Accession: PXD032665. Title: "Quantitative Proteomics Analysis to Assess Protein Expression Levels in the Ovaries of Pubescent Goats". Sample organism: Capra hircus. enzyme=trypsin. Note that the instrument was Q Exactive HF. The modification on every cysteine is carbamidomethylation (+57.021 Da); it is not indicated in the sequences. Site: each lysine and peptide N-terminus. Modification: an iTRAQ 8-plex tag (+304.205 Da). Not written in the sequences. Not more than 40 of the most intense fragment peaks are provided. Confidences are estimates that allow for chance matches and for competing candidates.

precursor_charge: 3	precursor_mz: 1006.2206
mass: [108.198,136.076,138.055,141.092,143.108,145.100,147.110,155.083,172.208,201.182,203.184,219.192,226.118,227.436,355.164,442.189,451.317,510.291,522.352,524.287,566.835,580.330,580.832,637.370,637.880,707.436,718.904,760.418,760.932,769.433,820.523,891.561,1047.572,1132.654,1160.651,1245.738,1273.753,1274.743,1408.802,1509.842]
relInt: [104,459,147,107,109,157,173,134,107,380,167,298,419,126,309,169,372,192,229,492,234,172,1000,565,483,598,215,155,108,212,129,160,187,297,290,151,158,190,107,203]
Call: TSRPETAIIYTPQESFAIGQAK (90%)
PTMs: only the fixed ones
Chemical formula: C121[13C]14H218N34[15N]2O41
Monoisotopic mass: 3015.6491 Da
Share of listed intensity explained: 61%
Cleavages seen: 10 of 21
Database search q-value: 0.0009
Order not shown by the fragments: T1-A7, P12-F16, G19-Q20
Marked peaks:
ion	m/z
imm Y	136.08
int. PQ	226.12
int. PQES	442.19
y1	451.32
y2	522.35
b7 2+	524.29
b8 2+	580.83
b9 2+	637.37
y4	707.44
b10 2+	718.90
b11-H2O 2+	760.42
b11 2+	769.43
y5	820.52
y6	891.56
b7	1047.57
a8	1132.65
b8	1160.65
a9	1245.74
b9	1273.75